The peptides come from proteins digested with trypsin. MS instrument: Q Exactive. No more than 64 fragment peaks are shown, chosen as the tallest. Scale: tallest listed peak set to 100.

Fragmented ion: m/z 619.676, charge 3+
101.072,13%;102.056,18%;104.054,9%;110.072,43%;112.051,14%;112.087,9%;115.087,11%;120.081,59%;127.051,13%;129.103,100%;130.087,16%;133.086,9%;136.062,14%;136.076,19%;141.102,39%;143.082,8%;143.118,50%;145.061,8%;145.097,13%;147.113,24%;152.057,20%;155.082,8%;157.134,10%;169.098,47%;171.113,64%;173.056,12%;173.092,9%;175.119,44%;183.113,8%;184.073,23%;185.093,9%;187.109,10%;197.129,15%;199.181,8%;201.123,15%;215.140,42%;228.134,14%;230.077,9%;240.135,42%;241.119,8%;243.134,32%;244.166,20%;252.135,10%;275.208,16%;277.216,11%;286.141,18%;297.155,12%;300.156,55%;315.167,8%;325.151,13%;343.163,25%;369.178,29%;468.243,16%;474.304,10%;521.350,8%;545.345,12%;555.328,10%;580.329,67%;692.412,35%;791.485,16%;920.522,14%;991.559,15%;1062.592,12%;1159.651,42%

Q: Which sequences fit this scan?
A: GDLGIEIPAAEVFAAQKK (99%)

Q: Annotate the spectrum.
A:
m/z 129.10: y1-H2O
m/z 580.33: y11^2
m/z 120.08: F immonium
m/z 300.16: internal-GIE
m/z 240.14: internal-PAA
m/z 1159.65: y11
m/z 692.41: y6
m/z 369.18: internal-PAAE
m/z 343.16: b4
m/z 147.11: y1
m/z 286.14: b3
m/z 102.06: E immonium
m/z 468.24: internal-PAAEV
m/z 130.09: y1-NH3
m/z 275.21: y2
m/z 791.49: y7
m/z 991.56: y9
m/z 920.52: y8
m/z 101.07: Q immonium
m/z 325.15: b4-H2O
m/z 545.35: y5
m/z 1062.59: y10
m/z 173.06: b2
m/z 474.30: y4
m/z 145.06: a2
m/z 315.17: a4

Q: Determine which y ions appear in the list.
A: y1, y2, y4, y5, y6, y7, y8, y9, y10 and y11.

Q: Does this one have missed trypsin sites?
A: 1 missed, following K17.

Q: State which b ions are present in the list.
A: b2, b3 and b4.

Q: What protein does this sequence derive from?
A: Pyruvate kinase (ace-8, Q7RVA8), residues 278 to 295.